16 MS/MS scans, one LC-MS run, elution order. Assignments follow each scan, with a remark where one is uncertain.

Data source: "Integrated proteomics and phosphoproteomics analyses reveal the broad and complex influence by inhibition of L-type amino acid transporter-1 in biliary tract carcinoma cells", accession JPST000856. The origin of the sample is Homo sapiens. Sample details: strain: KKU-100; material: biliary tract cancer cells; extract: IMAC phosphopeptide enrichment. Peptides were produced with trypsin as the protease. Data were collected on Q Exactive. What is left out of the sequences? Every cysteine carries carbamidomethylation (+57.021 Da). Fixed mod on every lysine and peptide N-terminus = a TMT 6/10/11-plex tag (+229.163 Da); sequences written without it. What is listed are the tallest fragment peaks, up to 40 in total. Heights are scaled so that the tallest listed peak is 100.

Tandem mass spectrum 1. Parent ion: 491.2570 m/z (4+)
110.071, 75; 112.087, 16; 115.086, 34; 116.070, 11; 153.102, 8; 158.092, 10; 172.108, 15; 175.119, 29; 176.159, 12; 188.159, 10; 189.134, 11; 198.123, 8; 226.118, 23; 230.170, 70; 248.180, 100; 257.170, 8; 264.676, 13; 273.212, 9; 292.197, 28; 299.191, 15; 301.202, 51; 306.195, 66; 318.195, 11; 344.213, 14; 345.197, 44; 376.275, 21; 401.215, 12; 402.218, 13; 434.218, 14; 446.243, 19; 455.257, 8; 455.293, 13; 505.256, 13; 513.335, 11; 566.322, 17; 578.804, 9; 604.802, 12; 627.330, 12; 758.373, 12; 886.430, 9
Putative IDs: not identified

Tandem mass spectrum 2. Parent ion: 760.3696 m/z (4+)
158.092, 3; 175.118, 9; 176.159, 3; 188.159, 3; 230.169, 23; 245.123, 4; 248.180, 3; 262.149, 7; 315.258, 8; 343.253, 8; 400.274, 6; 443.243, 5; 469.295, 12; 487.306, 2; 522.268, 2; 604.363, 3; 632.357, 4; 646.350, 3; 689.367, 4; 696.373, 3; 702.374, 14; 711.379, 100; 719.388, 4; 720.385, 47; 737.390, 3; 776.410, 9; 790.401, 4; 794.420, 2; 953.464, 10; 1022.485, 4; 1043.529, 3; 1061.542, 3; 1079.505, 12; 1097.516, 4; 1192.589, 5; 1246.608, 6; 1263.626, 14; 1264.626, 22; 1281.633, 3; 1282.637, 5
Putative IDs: not identified

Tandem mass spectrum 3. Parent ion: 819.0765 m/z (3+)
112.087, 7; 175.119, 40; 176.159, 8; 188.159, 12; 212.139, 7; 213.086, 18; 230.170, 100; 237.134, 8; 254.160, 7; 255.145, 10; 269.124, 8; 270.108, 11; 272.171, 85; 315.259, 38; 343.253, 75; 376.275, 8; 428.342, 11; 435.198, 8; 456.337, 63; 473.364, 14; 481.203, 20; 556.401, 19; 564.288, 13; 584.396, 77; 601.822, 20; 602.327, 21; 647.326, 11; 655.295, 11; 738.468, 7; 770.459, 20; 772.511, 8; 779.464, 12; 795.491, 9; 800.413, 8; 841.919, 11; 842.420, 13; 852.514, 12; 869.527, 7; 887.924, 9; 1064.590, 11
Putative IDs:
1) LLQPGGGPDVGTGAPRPGCS[Phospho]PR - 0.90
Theoretical neutral mass: 2454.2042 Da
Explained intensity: 76%
From protein: Torsin-4A (TOR4A, Q9NXH8)
Order not fixed by the main ion series: P4-G5, P8-D9, V10-S20
Peak identities: cleaved tag = 230.170; y2 = 272.171; b3 = 584.396; b1 = 343.253; b2 = 456.337; y1 = 175.119; a1 = 315.259; internal PGGGPD = 481.203; a3 = 556.401; internal PD = 213.086; b7 = 852.514; y13-H3PO4++ = 647.326; b9 = 1064.590; internal GPD = 270.108; y6-H3PO4 = 655.295; a2 = 428.342; y2-NH3 = 255.145; b6 = 795.491; internal PGGG = 269.124; Imm-R-NH3 = 112.087; y2-H2O = 254.160; b5 = 738.468

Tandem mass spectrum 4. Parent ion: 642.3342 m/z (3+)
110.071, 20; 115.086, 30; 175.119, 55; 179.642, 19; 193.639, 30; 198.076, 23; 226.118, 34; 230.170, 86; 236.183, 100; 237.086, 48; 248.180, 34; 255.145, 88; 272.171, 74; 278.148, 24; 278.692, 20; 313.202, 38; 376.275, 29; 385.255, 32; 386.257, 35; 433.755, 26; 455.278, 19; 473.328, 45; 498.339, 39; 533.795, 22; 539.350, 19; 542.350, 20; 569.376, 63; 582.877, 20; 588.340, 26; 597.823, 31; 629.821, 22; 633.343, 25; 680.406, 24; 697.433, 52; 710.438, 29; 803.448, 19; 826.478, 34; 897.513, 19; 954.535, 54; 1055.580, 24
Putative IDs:
1) RIGS[Phospho]M[Oxidation]TGAEQALLPR - 0.99
Theoretical neutral mass: 1923.9804 Da
Explained intensity: 53%
From protein: Anion exchange protein 2 (SLC4A2, P04920)
Order not fixed by the main ion series: I2-G3, S4-M5
Peak identities: y2-NH3 = 255.145; cleaved tag = 230.170; y2 = 272.171; y5 = 569.376; y1 = 175.119; y9 = 954.535; y6 = 697.433; y4 = 498.339; b4-H3PO4++ = 313.202; y7 = 826.478; y3 = 385.255; b1++ = 193.639; y10 = 1055.580; y6-NH3 = 680.406; b10-H3PO4++ = 629.821; b3++ = 278.692; y8 = 897.513; b3-NH3 = 539.350

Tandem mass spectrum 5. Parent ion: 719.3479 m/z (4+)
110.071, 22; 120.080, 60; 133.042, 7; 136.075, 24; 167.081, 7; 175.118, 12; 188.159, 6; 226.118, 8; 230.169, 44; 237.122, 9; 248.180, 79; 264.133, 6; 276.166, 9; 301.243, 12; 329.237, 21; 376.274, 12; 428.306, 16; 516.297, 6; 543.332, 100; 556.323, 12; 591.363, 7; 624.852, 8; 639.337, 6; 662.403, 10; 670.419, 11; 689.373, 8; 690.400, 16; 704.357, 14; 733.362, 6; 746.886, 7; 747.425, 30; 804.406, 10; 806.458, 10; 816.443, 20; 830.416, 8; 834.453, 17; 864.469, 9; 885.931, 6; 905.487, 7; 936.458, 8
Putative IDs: not identified

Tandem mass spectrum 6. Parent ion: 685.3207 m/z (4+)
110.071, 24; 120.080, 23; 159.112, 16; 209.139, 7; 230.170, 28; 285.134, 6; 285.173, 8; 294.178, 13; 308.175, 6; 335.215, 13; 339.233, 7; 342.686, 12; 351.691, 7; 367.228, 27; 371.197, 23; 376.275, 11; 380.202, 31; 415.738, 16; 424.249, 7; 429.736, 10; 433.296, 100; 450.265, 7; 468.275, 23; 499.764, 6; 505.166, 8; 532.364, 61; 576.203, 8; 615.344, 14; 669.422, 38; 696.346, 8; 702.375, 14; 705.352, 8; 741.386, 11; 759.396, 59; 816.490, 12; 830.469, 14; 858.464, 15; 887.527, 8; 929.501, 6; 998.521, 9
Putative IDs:
1) HTFSGVAS[Phospho]VES[Phospho]SSGEAFHVGK - 0.30
2) HTFSGVAS[Phospho]VESS[Phospho]SGEAFHVGK - 0.30
3) HTFSGVAS[Phospho]VESSS[Phospho]GEAFHVGK - 0.30
From protein: Alpha-2-HS-glycoprotein (AHSG, P12763)
Peak identities (top candidate): y2 = 433.296; y3 = 532.364; b5 = 759.396; y4 = 669.422; b5++ = 380.202; cleaved tag = 230.170; b1 = 367.228; Imm-H = 110.071; b2 = 468.275; b5-H2O++ = 371.197; Imm-F = 120.080; b6 = 858.464; b4 = 702.375; a6 = 830.469; b3 = 615.344; y4++ = 335.215; b4-H2O++ = 342.686; y5 = 816.490; b5-H2O = 741.386; y1 = 376.275; b6++ = 429.736; b8-H3PO4 = 998.521; y6 = 887.527; b4++ = 351.691; a1 = 339.233; b2-H2O = 450.265; b7 = 929.501; b8-H3PO4++ = 499.764; internal FH = 285.134; b3++ = 308.175

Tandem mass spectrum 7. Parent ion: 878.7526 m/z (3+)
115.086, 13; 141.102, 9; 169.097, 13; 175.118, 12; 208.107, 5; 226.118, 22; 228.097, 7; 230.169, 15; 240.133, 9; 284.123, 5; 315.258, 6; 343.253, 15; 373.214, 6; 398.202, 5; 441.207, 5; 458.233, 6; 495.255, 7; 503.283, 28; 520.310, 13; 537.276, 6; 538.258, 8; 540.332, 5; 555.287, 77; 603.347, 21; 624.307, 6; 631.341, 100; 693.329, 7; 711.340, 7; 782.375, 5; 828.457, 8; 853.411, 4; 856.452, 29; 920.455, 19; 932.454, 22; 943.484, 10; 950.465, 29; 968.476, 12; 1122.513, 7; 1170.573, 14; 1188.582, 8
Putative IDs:
1) LCQPQSTGSLLGDPAASS[Phospho]PPGER - 0.98
Theoretical neutral mass: 2633.2359 Da
Explained intensity: 80%
From protein: RNA polymerase II elongation factor ELL (ELL, P55199)
Order not fixed by the main ion series: P4-Q5, T7-S9, L10-S18, P20-E22
Peak identities: b3 = 631.341; y5 = 555.287; b5 = 856.452; y10-H3PO4 = 950.465; b2 = 503.283; internal QP = 226.118; a3 = 603.347; b1 = 343.253; cleaved tag = 230.169; b9-H2O = 1170.573; internal PA = 169.097; y1 = 175.118; b6 = 943.484; internal PA-CO = 141.102; internal PAA = 240.133; a5 = 828.457; y5-NH3 = 538.258; b9 = 1188.582; y7-H3PO4 = 711.340; y12-H3PO4 = 1122.513; y4 = 458.233; y5-H2O = 537.276; y6-H3PO4 = 624.307; a1 = 315.258; internal DPA = 284.123; y4-NH3 = 441.207; y8-H3PO4 = 782.375; y9-H3PO4 = 853.411

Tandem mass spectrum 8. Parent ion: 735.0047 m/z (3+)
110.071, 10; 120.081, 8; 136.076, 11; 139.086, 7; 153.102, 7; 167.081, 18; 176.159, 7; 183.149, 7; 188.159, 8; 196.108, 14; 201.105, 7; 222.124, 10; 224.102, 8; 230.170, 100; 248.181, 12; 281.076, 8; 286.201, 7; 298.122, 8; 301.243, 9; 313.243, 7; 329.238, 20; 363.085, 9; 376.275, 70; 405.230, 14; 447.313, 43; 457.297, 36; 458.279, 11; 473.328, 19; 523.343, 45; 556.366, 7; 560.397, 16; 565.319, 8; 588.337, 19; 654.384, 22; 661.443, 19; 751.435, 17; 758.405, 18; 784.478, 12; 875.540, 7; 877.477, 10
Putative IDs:
1) VQMTS[Phospho]PSSTGS[Phospho]PMFK - 0.65
2) VQMT[Phospho]SPSSTGS[Phospho]PMFK - 0.10
3) VQMTS[Phospho]PSS[Phospho]TGSPMFK - 0.05
Peak identities (top candidate): cleaved tag = 230.170; y1 = 376.275; y2 = 523.343; b2 = 457.297; y3 = 654.384; b1 = 329.238; b3 = 588.337; b5-H3PO4 = 758.405; y4 = 751.435; y6-H3PO4 = 877.477; a1 = 301.243; Imm-F = 120.081

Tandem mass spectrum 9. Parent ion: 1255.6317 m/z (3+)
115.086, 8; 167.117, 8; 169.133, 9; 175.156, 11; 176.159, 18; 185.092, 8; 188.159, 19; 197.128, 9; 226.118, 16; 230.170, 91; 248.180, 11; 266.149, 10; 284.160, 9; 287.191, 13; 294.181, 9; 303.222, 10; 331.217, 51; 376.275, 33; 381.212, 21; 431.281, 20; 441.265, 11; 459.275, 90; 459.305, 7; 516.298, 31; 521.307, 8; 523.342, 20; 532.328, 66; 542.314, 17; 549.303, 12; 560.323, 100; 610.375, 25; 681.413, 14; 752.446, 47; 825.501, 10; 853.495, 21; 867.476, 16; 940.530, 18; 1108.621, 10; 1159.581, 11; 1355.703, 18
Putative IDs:
1) TQTPPVSPAPQPTEERLPSS[Phospho]PVYEDAASFK - 0.65
2) TQTPPVSPAPQPTEERLPS[Phospho]SPVYEDAASFK - 0.15
3) TQTPPVSPAPQPT[Phospho]EERLPSSPVYEDAASFK - 0.10
From protein: Src substrate cortactin (CTTN, Q14247)
Peak identities (top candidate): b3 = 560.323; cleaved tag = 230.170; b2 = 459.275; a3 = 532.328; b1 = 331.217; y5 = 752.446; y1 = 376.275; y3 = 610.375; b6 = 853.495; internal PPVS = 381.212; a2 = 431.281; y2 = 523.342; b7 = 940.530; y10 = 1355.703; b3-H2O = 542.314; y6 = 867.476; internal PQ = 226.118; y4 = 681.413; internal PPVSPA = 549.303; y8 = 1159.581; b2-H2O = 441.265; a6 = 825.501; b9 = 1108.621; internal PAP = 266.149; a1 = 303.222; internal PVS = 284.160; internal PV = 197.128; internal PPV = 294.181; internal PV-CO = 169.133; internal SP = 185.092

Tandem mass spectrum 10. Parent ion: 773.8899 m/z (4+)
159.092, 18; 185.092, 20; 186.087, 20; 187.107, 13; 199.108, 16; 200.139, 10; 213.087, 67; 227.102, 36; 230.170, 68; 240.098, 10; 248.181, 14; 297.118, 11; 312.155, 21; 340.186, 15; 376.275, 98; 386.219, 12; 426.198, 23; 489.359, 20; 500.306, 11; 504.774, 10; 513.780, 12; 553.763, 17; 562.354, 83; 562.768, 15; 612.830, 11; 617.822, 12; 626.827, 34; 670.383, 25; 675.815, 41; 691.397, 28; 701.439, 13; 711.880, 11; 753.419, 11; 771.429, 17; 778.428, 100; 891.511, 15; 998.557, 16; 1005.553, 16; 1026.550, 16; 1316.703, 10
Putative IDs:
1) RQSST[Phospho]PSAPELGQQPDVNISEWK - 0.60
2) RQSS[Phospho]TPSAPELGQQPDVNISEWK - 0.25
3) RQS[Phospho]STPSAPELGQQPDVNISEWK - 0.15
From protein: Phosphorylase b kinase regulatory subunit beta (PHKB, Q93100)
Peak identities (top candidate): y4 = 778.428; y1 = 376.275; y2 = 562.354; cleaved tag = 230.170; internal PD = 213.087; b10++ = 675.815; internal PE = 227.102; b10-H3PO4++ = 626.827; y3 = 691.397; b4-H2O = 670.383; b5-H2O++ = 426.198; internal PDV = 312.155; internal PS = 185.092; internal GQ = 186.087; Imm-W = 159.092; b5-H3PO4 = 771.429; b8-H2O++ = 553.763; y6 = 1005.553; b8-H3PO4 = 1026.550; internal PE-CO = 199.108; y5 = 891.511; b8++ = 562.768; internal PEL = 340.186; b8-H3PO4++ = 513.780; b5-H3PO4++ = 386.219; b12-H3PO4++ = 711.880; y9 = 1316.703

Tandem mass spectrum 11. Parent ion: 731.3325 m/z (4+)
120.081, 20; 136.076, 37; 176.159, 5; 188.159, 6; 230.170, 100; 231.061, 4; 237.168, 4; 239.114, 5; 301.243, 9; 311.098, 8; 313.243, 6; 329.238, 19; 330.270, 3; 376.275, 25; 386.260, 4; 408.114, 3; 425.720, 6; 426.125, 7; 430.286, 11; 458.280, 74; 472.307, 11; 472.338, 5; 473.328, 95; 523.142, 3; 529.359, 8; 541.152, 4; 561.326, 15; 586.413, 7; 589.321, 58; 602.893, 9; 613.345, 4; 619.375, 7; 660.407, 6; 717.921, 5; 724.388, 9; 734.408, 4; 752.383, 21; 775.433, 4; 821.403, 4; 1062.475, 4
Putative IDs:
1) VEMYS[Phospho]GS[Phospho]DDDDDFNKLPK - 0.99
Theoretical neutral mass: 2921.3052 Da
Explained intensity: 88%
From protein: Eukaryotic translation initiation factor 5B (EIF5B, O60841)
Order not fixed by the main ion series: S5-D9
Peak identities: cleaved tag = 230.170; y2 = 473.328; b2 = 458.280; b3 = 589.321; Imm-Y = 136.076; y1 = 376.275; b4 = 752.383; Imm-F = 120.081; b1 = 329.238; a3 = 561.326; a2 = 430.286; internal NK = 472.307; a4 = 724.388; a1 = 301.243; y6++ = 602.893; y5++ = 529.359; y3 = 586.413; internal FNK = 619.375; y7++ = 660.407; y4++ = 472.338; y8++ = 717.921; b5-H3PO4 = 821.403; y2++ = 237.168; internal DD = 231.061; y9++ = 775.433

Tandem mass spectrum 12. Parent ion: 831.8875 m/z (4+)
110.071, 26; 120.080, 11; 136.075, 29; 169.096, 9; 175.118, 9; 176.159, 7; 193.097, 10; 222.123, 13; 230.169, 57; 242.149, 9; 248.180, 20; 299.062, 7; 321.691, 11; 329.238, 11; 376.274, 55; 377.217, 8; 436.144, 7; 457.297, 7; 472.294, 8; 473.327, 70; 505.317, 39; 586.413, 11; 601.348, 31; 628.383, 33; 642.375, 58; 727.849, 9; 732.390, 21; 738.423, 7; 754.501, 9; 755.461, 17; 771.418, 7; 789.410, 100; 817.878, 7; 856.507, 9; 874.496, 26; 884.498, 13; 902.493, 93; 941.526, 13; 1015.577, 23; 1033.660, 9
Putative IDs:
1) VQSGMGLILQGYES[Phospho]GS[Phospho]EEEGEIHEK - 0.60
2) VQSGMGLILQGY[Phospho]ESGS[Phospho]EEEGEIHEK - 0.35
3) VQSGMGLILQGY[Phospho]ES[Phospho]GSEEEGEIHEK - 0.05
From protein: Serine/threonine-protein kinase PRP4 homolog (PRP4K, Q13523)
Peak identities (top candidate): b6 = 789.410; b7 = 902.493; y3 = 642.375; cleaved tag = 230.169; y1 = 376.274; y2 = 505.317; b4 = 601.348; Imm-Y = 136.075; Imm-H = 110.071; a7 = 874.496; b8 = 1015.577; b5 = 732.390; y4 = 755.461; y5 = 884.498; y6 = 941.526; y3++ = 321.691; b1 = 329.238; y11-H3PO4++ = 727.849; internal LQ = 242.149; b2 = 457.297

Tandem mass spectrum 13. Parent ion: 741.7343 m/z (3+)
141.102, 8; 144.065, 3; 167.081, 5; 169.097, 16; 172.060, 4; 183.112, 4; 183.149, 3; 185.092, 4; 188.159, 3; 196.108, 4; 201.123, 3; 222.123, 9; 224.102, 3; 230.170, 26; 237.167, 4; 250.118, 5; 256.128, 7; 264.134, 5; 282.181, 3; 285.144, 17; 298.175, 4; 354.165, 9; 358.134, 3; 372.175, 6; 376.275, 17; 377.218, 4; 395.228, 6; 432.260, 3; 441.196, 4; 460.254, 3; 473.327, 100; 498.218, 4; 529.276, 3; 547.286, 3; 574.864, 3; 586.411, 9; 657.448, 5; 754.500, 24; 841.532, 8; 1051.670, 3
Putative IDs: unidentified

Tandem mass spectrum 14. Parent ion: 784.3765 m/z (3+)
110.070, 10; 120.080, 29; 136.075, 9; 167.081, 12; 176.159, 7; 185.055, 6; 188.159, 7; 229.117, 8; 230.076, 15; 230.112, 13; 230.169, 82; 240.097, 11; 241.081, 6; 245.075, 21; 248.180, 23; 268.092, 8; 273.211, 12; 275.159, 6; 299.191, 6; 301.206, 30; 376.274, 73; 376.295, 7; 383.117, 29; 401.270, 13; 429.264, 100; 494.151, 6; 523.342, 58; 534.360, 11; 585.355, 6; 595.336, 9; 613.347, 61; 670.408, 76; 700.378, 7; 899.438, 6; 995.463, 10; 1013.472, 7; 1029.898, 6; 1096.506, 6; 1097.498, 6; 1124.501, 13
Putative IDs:
1) AQPSSS[Phospho]EDELDNVFFK - 0.95
Theoretical neutral mass: 2350.1136 Da
Explained intensity: 73%
From protein: Rho GTPase-activating protein 21 (ARHGAP21, Q5T5U3)
Order not fixed by the main ion series: P3-S4, S6-V13
Peak identities: b2 = 429.264; cleaved tag = 230.169; y3 = 670.408; y1 = 376.274; b4 = 613.347; y2 = 523.342; b1 = 301.206; Imm-F = 120.080; internal ED = 245.075; internal DN = 230.076; a2 = 401.270; a1 = 273.211; b4-H2O = 595.336; internal LD = 229.117; b8-H3PO4 = 1013.472; b5 = 700.378; a4 = 585.355

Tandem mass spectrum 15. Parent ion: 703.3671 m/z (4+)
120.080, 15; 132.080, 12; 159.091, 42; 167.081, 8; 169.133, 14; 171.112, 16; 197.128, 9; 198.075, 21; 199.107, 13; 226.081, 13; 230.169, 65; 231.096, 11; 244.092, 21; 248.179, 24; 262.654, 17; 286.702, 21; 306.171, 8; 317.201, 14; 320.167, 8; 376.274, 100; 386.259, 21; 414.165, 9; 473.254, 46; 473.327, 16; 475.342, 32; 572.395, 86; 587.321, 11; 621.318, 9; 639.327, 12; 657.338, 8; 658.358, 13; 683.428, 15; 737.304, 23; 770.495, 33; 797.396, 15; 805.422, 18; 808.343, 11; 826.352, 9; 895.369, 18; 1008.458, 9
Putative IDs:
1) SSS[Phospho]PSASLTENELLWEPTPVK - 0.70
2) SS[Phospho]SPSASLTENELLWEPTPVK - 0.20
From protein: Isoform 3 of Histone-lysine N-methyltransferase NSD2 (NSD2, O96028-3)
Peak identities (top candidate): y1 = 376.274; y3 = 572.395; cleaved tag = 230.169; b3-H3PO4 = 473.254; Imm-W = 159.091; y5 = 770.495; y2 = 475.342; b5-H2O = 737.304; y3++ = 286.702; internal EN = 244.092; b7-H2O = 895.369; internal PT-CO = 171.112; internal PV-CO = 169.133; b1 = 317.201; internal EN-H2O = 226.081; internal PT = 199.107; b6-H2O = 808.343; internal TE = 231.096; b6 = 826.352; internal PV = 197.128; b8-H2O = 1008.458; b5-H3PO4 = 657.338

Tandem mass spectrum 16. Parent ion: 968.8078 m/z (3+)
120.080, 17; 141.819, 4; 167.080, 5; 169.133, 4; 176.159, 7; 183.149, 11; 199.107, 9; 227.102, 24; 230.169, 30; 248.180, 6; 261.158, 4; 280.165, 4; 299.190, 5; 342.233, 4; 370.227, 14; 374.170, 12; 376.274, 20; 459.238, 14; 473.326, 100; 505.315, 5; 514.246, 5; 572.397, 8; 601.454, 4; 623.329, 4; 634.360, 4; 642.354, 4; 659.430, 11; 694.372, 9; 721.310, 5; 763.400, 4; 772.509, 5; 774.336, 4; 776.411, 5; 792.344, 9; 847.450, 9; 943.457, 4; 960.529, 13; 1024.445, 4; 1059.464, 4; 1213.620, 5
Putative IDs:
1) S[Phospho]APSS[Phospho]APSTPLSTDAPEFLSVPK - 0.40
2) S[Phospho]APS[Phospho]SAPSTPLSTDAPEFLSVPK - 0.15
3) S[Phospho]APSSAPST[Phospho]PLSTDAPEFLSVPK - 0.15
Peak identities (top candidate): y2 = 473.326; cleaved tag = 230.169; internal PE = 227.102; y1 = 376.274; Imm-F = 120.080; b2-H3PO4 = 370.227; internal PEF = 374.170; y4 = 659.430; internal TP = 199.107; b6-H3PO4 = 792.344; y3 = 572.397; b5-H3PO4 = 721.310; y5 = 772.509; internal PLSTD = 514.246; internal FL = 261.158